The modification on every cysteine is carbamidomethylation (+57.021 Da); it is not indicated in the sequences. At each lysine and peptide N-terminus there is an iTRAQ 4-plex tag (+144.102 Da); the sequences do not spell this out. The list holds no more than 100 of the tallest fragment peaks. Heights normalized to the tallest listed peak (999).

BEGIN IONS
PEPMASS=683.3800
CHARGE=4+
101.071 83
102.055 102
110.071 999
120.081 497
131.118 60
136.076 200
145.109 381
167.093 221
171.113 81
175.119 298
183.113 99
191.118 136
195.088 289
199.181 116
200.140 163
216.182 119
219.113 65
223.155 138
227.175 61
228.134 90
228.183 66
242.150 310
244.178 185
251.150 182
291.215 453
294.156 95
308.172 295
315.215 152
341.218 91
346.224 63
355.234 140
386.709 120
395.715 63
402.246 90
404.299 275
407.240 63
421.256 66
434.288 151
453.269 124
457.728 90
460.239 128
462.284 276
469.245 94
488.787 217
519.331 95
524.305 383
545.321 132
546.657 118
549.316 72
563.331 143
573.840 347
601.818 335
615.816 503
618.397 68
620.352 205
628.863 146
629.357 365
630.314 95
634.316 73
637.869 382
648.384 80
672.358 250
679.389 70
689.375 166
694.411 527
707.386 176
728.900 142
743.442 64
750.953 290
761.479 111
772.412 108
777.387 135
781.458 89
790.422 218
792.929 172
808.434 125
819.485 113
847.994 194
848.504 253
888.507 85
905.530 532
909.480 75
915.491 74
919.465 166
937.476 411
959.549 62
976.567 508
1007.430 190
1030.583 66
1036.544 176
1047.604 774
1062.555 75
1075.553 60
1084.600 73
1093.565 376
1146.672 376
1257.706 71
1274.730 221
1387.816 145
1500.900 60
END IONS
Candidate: VAFTGSTEVGHLIQVAAGSSNLKR (0.99)
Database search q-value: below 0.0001
Protein: Aldehyde dehydrogenase, mitochondrial (Aldh2, P47738)
Protein's organism: Mus musculus
Neutral mass: 2729.491 Da
Order taken from the database: S20-K23
Interpreted peaks: 175.119 y1, 761.479 y5, 848.504 y6, 905.530 y7, 453.269 y7^2, 976.567 y8, 488.787 y8^2, 1047.604 y9, 524.305 y9^2, 1146.672 y10, 573.840 y10^2, 1274.730 y11, 637.869 y11^2, 1387.816 y12, 694.411 y12^2, 1500.900 y13, 750.953 y13^2, 819.485 y14^2, 546.657 y14^3, 847.994 y15^2, 1084.600 y20^2, 244.178 b1, 315.215 b2, 462.284 b3, 563.331 b4, 620.352 b5, 707.386 b6, 808.434 b7, 937.476 b8, 1036.544 b9, 1093.565 b10, 615.816 b11^2, 672.358 b12^2, 728.900 b13^2, 792.929 b14^2, 888.507 y7-NH3, 959.549 y8-NH3, 1030.583 y9-NH3, 1257.706 y11-NH3, 628.863 y11-H2O^2, 629.357 y11-NH3^2, 545.321 b4-H2O, 689.375 b6-H2O, 790.422 b7-H2O, 919.465 b8-H2O, 1075.553 b10-H2O, 216.182 a1, 434.288 a3, 679.389 a6, 909.480 a8, 167.093 internal GH-CO, 171.113 internal VA, 191.118 internal AF-CO, 195.088 internal GH, 199.181 internal LI-CO, 200.140 internal QV-CO, 219.113 internal AF, 223.155 internal HL-CO, 227.175 internal LI, 228.134 internal QV, 242.150 internal IQ, 251.150 internal HL, 294.156 internal VGH, 308.172 internal GHL, 341.218 internal IQV, 355.234 internal LIQ, 407.240 internal VGHL, 421.256 internal GHLI, 101.071 Q immonium, 102.055 E immonium, 110.071 H immonium, 120.081 F immonium, 145.109 whole tag

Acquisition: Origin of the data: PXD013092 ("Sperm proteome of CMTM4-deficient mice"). Species of origin: Mus musculus. Recorded for this sample: material: sperm; itraq mix: Cmtm4 knockout and wild type. Enzymatic digestion was performed using trypsin. The spectra were recorded on Q Exactive.